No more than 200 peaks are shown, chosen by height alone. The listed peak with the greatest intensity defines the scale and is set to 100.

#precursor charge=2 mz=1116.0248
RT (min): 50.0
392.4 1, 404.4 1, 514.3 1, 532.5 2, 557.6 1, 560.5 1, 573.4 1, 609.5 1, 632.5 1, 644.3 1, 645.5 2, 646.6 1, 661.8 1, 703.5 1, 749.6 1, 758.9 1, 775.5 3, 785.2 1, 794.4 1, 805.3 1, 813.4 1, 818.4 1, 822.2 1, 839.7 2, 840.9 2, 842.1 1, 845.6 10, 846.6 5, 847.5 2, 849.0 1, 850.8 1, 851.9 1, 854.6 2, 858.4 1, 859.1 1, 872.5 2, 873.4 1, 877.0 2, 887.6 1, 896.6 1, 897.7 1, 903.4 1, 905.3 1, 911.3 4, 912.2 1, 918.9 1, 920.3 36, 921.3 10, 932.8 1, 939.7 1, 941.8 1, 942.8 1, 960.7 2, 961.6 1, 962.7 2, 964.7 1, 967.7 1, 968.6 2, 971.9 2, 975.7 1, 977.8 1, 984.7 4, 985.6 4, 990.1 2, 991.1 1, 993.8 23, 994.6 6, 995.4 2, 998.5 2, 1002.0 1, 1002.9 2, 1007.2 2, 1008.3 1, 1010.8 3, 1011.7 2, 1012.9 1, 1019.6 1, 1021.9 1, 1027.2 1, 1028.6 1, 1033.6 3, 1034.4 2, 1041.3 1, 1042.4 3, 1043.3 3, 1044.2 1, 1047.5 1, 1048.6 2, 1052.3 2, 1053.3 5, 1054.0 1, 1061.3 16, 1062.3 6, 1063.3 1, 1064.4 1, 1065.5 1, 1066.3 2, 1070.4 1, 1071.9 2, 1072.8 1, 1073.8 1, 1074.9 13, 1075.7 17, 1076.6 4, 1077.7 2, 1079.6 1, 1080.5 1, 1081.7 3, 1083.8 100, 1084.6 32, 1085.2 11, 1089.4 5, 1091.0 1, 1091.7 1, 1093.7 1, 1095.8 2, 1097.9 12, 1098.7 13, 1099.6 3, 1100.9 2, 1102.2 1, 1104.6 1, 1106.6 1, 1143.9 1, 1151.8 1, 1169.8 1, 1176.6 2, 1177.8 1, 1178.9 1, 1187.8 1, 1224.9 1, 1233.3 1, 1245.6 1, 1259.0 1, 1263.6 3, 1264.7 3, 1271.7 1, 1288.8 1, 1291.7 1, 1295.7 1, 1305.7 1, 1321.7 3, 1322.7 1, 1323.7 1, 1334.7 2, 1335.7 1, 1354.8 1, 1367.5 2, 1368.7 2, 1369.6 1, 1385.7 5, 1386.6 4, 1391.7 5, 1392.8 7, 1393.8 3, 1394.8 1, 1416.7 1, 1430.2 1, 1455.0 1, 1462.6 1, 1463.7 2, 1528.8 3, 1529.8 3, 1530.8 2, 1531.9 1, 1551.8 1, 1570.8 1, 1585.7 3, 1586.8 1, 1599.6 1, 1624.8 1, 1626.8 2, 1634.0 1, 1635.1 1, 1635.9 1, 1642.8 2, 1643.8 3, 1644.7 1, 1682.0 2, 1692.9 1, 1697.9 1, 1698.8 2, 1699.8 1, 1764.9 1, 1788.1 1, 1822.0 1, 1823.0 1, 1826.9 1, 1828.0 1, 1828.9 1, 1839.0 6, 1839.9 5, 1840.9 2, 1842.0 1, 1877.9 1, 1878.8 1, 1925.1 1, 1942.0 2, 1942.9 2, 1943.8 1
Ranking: {"M(+15.99)PFPVN(+0.98)HGASSEDSLLQDAAK": 0.70, "M(+15.99)PFPVNHGASSEDSLLQDAAK selected as M+1": 0.25}
The 1 Da shift has two readings: isotope or deamidation.
Protein: Ubiquitin carboxyl-terminal hydrolase isozyme L1 (Uchl1, Q9R0P9) | Species: Mus musculus | Measured neutral mass: 2230.035 Da
Labelled peaks for the leading candidate: 920.3 y18(2+), 993.8 y19(2+), 845.6 y8, 1391.7 y14, 846.6 y8 iso1, 1386.6 b13, 1033.6 y20-18(2+), 1263.6 y12, 1528.8 y15, 1264.7 y12 iso1, 1529.8 y15 iso1, 1643.8 y16, 1942.9 b18, 1644.7 y16 iso1, 1943.8 b18 iso1

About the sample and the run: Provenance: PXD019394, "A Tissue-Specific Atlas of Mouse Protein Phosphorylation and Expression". Sample origin: Mus musculus. Recorded for this sample: run type: fraction series; material: brain; extract: whole proteome, in-gel tryptic digest; fraction: 11. Proteins were proteolysed with trypsin. Spectra from LTQ Orbitrap, fragmentation method CID. MS2 resolution: low (0.5 m/z tolerance).